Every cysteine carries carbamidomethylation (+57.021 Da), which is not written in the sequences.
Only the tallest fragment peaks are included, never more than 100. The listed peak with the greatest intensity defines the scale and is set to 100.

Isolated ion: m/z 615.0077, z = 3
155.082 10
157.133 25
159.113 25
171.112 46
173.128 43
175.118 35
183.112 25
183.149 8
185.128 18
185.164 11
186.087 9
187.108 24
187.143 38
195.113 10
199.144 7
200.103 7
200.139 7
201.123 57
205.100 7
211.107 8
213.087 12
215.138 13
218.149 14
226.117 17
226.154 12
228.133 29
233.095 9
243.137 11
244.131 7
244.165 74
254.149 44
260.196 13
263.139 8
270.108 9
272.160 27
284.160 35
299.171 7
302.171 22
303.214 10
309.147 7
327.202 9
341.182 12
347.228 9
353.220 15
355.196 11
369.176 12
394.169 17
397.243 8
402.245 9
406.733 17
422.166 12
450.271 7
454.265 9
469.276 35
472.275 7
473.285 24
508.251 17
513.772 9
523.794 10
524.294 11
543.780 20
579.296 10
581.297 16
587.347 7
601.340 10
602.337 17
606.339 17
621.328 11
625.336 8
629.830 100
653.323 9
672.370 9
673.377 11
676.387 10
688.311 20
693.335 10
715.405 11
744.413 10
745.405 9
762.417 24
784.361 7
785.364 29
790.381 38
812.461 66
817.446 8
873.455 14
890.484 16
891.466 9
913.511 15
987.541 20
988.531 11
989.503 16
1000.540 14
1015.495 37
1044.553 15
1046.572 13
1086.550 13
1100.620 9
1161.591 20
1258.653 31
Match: AVTVTIPDGVQGVHPQPK
Reliability: 99%
Formula: C82H135N23O25
Error: +0.7 ppm
Share of listed intensity explained: 35%
Neutral mass: 1842.001 Da
Residues the ladder does not order: A1-V2, V4-T5, G9-V10, G12-V13, P15-Q16, P17-K18
Peaks accounted for:
m/z 629.830: y12 2+
m/z 244.165: y2
m/z 171.112: b2
m/z 254.149: b3-H2O
m/z 284.160: internal TVT-H2O
m/z 469.276: y4
m/z 1258.653: y12
m/z 272.160: b3
m/z 762.417: y7
m/z 302.171: internal TVT
m/z 1161.591: y11
m/z 606.339: y5
m/z 581.297: y11 2+
m/z 890.484: y8
m/z 353.220: b4-H2O
m/z 873.455: y8-NH3
m/z 1046.572: y10
m/z 369.176: internal PDGV
m/z 226.154: y2-H2O
m/z 355.196: y3-NH3
m/z 524.294: y10 2+ M+1
m/z 523.794: y10 2+
m/z 454.265: b5-H2O
m/z 745.405: y7-NH3
m/z 270.108: internal PDG
m/z 472.275: b5

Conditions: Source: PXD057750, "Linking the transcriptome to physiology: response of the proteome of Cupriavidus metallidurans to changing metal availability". The biological source of the sample is Cupriavidus metallidurans CH34. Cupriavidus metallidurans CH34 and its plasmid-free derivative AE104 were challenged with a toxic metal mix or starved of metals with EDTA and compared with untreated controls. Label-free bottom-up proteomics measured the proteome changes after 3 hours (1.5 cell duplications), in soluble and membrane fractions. Sample conditions: medium: Tris-buffered mineral salt medium with sodium gluconate. Peptides were produced with trypsin as the protease. Data were collected with HCD fragmentation on Orbitrap Exploris 480.